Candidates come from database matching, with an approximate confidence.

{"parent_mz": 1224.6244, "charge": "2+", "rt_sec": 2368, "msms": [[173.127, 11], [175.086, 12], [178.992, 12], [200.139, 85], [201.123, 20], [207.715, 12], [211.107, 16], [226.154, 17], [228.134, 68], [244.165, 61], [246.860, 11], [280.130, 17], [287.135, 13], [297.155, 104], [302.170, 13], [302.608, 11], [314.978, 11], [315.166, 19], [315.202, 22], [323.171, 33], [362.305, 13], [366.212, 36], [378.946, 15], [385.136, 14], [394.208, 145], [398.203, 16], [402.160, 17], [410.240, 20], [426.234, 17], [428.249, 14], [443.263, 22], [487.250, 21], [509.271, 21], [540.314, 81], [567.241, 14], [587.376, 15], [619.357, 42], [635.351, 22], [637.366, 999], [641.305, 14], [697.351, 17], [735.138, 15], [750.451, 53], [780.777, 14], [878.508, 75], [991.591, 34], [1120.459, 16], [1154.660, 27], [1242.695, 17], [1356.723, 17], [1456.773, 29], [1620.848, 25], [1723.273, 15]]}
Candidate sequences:
  NISLTNADYTNSYIGAIPPQAPK 99%
Modified residues: none
Elemental formula: C109H170N28O36
Explained intensity: 82%
Organism: Flavobacterium johnsoniae
Peak identities: 173.127 -> IS-CO internal, 200.139 -> a2, 201.123 -> IS internal, 211.107 -> b2-NH3, 226.154 -> y2-H2O, 228.134 -> b2, 244.165 -> y2, 287.135 -> TNA internal, 297.155 -> b3-H2O, 302.170 -> SLT internal, 315.166 -> b3, 315.202 -> y3, 323.171 -> PPQ internal, 394.208 -> PPQA internal, 402.160 -> TNAD internal, 410.240 -> b4-H2O, 426.234 -> y4-NH3, 428.249 -> b4, 443.263 -> y4, 540.314 -> y5, 637.366 -> y6, 697.351 -> b7-NH3, 750.451 -> y7, 878.508 -> y9, 991.591 -> y10, 1154.660 -> y11, 1456.773 -> y14

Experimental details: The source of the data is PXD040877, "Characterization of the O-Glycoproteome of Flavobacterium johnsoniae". Organism of origin: Flavobacterium johnsoniae UW101. Sample conditions: strain: UW101; extract: SDS-PAGE gel bands, trypsin digest. The digesting enzyme was trypsin. Spectra from Orbitrap Fusion Lumos.